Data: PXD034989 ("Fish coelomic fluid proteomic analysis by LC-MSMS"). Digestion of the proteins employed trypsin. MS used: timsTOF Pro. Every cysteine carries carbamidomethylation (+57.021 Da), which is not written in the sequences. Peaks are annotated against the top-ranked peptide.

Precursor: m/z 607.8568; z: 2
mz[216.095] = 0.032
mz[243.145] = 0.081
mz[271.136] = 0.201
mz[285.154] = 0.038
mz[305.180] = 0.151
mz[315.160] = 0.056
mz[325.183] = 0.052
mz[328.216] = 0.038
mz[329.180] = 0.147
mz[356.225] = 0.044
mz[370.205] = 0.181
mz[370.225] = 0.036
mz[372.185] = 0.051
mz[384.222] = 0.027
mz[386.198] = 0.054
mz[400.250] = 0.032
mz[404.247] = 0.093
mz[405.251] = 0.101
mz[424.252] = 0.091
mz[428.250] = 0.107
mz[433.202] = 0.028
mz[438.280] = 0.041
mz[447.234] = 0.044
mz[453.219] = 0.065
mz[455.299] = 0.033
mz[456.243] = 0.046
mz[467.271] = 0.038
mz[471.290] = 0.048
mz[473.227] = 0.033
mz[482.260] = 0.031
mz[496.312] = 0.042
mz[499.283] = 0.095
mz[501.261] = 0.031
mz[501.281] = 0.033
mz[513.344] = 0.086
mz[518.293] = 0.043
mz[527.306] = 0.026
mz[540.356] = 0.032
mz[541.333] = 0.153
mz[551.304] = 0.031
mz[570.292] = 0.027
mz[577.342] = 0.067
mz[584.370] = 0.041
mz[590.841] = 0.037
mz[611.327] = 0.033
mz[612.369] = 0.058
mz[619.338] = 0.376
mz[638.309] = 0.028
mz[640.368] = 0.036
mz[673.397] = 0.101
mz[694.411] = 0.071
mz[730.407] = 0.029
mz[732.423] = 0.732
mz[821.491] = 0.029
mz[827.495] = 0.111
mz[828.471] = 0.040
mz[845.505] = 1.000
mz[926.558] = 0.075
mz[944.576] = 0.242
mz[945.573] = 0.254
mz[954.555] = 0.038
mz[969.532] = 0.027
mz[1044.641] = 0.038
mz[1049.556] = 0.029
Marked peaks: 305.180 y3 +ASK | 404.247 y4 +V | 518.293 y5 +N | 619.338 y6 +T | 732.423 y7 +I | 845.505 y8 +I | 944.576 y9 +V | 271.136 b3 +GNV | 370.205 b4 +V | 501.261 y5-NH3 | 827.495 y8-H2O | 828.471 y8-NH3 | 926.558 y9-H2O | 243.145 a3 | 216.095 internal TN | 285.154 internal NVA | 329.180 internal ITN | 372.185 internal NVAS | 386.198 internal TNVA | 428.250 internal ITNV | 945.573 y9 iso1
Peptide call: GNVVIITNVASK
Match confidence: 0.99
Next best: -
Theoretical neutral mass: 1213.7030 Da | Mass error: -3.3 ppm | Intensity explained: 66% | Cleavages seen: 7 of 11 | Source protein: Glutathione peroxidase (gpx4a, A0A8D0CNF0) | Measured neutral mass: 1213.699 Da